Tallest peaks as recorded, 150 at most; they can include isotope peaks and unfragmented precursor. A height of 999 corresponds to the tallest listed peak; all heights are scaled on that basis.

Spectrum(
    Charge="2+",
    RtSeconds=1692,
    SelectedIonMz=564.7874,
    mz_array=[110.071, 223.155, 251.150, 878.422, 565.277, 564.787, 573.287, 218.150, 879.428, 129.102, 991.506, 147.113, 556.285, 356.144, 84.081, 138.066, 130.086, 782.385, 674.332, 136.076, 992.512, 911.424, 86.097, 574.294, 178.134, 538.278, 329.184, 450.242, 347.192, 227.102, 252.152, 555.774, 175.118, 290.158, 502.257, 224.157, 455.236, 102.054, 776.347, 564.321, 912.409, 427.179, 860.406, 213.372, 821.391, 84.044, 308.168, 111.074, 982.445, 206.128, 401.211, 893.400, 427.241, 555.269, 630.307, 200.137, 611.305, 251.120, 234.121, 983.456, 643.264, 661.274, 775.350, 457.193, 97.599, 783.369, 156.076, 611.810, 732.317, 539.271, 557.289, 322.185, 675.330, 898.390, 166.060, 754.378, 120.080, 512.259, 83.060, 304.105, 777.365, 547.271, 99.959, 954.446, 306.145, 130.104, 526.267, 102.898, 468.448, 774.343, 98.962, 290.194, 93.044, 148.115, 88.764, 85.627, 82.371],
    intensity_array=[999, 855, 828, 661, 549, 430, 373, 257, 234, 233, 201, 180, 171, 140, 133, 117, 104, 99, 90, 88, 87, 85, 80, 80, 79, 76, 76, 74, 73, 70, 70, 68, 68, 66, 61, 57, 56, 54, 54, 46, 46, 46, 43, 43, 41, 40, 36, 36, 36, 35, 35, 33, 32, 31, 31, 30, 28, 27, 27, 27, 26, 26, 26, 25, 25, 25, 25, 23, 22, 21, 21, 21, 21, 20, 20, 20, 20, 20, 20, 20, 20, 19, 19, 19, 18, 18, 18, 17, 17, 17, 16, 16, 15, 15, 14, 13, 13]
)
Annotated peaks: 147.113 -> y1 +K | 218.150 -> y2 +A | 347.192 -> y3 +E | 573.287 -> y5 +PE | 674.332 -> y6 +T | 878.422 -> y8 +GF | 991.506 -> y9 +L | 251.150 -> b2 +HL | 308.168 -> b3 +G | 455.236 -> b4 +F | 556.285 -> b5 +T | 782.385 -> b7 +PE | 911.424 -> b8 +E | 129.102 -> y1-H2O | 130.086 -> y1-NH3 | 200.137 -> y2-H2O | 329.184 -> y3-H2O | 555.269 -> y5-H2O | 860.406 -> y8-H2O | 290.158 -> b3-H2O | 538.278 -> b5-H2O | 223.155 -> a2 | 427.241 -> a4 | 555.774 -> precursor-H2O++ | 564.787 -> precursor++ | 227.102 -> internal PE | 306.145 -> internal GFT | 356.144 -> internal PEE | 427.179 -> internal PEEA | 457.193 -> internal TPEE | 84.044 -> immonium E-H2O | 84.081 -> immonium K-NH3 | 86.097 -> immonium L/I | 102.054 -> immonium E | 110.071 -> immonium H | 120.080 -> immonium F | 111.074 -> immonium H 13C | 130.104 -> y1-H2O 13C | 148.115 -> y1 13C | 224.157 -> a2 13C | 252.152 -> b2 13C | 557.289 -> b5 13C | 574.294 -> y5 13C | 675.330 -> y6 13C | 879.428 -> y8 13C | 992.512 -> y9 13C
Top candidate: HLGFTPEEAK 99%
Monoisotopic mass: 1127.5611 Da
Share of listed intensity explained: 78%
Backbone bonds with an ion: 8 of 9
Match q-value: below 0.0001

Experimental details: The sample was taken from Maribacter sp. MAR_2009_72. Sample details: strain: MAR_2009_72 (DSM 29384); material: cells; medium: HaHa_100V with 0.3 g/L casamino acids; treatment: galactose; dose: 2 g/L; time: harvest at OD600 0.25. Digestion protease: trypsin. MS/MS on Q Exactive HF, fragmentation by HCD.